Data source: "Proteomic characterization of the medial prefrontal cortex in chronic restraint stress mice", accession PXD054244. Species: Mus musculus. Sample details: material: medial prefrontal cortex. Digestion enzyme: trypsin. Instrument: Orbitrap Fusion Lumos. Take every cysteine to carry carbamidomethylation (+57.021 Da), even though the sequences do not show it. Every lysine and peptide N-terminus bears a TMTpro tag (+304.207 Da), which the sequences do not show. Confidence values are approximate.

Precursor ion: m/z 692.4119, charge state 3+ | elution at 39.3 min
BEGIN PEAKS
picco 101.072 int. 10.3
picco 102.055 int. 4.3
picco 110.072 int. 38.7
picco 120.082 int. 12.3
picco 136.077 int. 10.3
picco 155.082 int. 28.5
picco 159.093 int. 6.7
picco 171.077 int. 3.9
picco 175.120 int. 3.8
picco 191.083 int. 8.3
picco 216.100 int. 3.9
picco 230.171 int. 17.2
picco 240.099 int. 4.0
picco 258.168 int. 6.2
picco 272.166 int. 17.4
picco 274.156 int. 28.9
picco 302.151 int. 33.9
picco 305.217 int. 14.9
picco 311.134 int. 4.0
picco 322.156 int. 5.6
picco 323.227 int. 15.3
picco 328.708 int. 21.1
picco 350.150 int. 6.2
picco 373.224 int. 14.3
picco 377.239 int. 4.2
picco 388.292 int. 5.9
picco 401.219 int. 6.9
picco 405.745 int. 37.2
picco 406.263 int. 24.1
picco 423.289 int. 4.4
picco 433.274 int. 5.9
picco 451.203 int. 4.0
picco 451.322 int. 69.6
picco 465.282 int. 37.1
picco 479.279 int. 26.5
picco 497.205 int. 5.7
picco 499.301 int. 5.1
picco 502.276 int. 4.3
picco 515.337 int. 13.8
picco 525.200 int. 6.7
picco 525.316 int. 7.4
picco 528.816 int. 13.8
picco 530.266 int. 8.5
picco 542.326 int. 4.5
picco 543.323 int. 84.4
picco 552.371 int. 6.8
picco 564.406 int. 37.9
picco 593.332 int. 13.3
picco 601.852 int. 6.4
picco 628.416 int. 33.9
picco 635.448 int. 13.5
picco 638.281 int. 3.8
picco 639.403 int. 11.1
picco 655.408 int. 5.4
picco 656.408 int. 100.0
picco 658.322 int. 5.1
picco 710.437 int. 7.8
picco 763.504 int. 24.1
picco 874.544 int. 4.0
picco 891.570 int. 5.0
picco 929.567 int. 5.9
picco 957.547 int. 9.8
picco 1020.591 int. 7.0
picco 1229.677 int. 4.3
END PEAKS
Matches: {"VEIVDPVDIYLNLLR": "possible, 50%", "another sequence or form": "possible, 50%"}
Identified fragments: 102.055 imm(E), 136.077 imm(Y), 175.120 y(1), 258.168 y(4)(2+), 305.217 whole tag, 515.337 y(4), 628.416 y(5), 929.567 a(6), 957.547 b(6)